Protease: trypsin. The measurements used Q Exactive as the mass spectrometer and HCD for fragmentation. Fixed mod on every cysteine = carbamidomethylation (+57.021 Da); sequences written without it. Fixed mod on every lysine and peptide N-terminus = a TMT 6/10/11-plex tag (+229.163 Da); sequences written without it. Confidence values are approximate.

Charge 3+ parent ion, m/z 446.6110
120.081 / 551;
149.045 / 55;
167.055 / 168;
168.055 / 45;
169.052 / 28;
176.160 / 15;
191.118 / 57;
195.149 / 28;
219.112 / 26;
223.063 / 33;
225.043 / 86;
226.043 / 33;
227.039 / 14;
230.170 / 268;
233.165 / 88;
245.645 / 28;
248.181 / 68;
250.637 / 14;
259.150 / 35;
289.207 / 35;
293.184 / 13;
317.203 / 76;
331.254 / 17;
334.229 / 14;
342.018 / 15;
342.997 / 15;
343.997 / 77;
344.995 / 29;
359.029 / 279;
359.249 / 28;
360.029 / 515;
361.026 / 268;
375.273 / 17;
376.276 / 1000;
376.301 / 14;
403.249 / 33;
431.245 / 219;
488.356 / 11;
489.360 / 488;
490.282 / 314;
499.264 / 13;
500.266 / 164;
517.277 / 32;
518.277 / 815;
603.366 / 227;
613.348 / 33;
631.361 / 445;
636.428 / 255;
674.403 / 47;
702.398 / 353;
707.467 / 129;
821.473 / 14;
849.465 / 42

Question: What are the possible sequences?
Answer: SNSLAFIK 99%

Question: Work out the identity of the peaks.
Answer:
376.276  y1
518.277  b3
120.081  Imm-F
489.360  y2
631.361  b4
702.398  b5
490.282  a3
230.170  intact tag
636.428  y3
603.366  a4
431.245  b2
500.266  b3-H2O
707.467  y4
317.203  b1
191.118  int. AF-CO
674.403  a5
849.465  b6
289.207  a1
613.348  b4-H2O
403.249  a2
359.249  y1-NH3
219.112  int. AF
821.473  a6

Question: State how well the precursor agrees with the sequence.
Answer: Error -0.6 ppm vs. calculated m/z 446.6113.

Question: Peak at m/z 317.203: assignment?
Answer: The peak at m/z 317.203 is the ion b1, which here means the first residue (S), charge 1+.